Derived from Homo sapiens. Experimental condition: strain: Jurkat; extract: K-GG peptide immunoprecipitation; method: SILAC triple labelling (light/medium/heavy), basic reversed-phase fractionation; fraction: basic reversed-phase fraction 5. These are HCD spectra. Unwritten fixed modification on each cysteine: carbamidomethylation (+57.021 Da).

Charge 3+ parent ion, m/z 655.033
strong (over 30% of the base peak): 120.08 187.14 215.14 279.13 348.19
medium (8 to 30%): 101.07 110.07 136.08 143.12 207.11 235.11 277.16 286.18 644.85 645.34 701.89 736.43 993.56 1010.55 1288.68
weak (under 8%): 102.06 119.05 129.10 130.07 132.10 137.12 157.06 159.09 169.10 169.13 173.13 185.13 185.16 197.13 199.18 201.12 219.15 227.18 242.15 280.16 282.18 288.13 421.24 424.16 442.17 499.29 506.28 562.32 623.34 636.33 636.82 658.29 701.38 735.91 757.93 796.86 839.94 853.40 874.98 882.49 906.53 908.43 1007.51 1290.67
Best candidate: TLAYLLPAIVHINHQPY
Probability correct: 99%
Formula: C94H143N23O23
Calculated mass: 1962.0727 Da
Bonds covered: 9 of 16
From protein: Probable ATP-dependent RNA helicase DDX17 (DDX17, Q92841)
Taxon: Homo sapiens
Residues whose order the peaks leave open: T1-L2, P7-I9, H11-I12, N13-Q15, P16-Y17
Fragment ions: imm Q 101.07; imm H 110.07; imm Y 136.08; internal-PA 169.10; internal-LA 185.13; a2 187.14; b2-H2O 197.13; internal-LL-CO 199.18; internal-AY-CO 207.11; b2 215.14; internal-LL 227.18; internal-AY 235.11; internal-YL 277.16; y2 279.13; internal-LPA 282.18; b3 286.18; internal-LAY 348.19; b5 562.32; y11-NH3^2+ 636.33; y11^2+ 644.85; y11^2+ M+1 645.34; y5 658.29; y12^2+ 701.38; y12^2+ M+1 701.89; y13^2+ 757.93; y15^2+ 874.98; b16-H2O^2+ 882.49; y7 908.43; y8 1007.51; y11 1288.68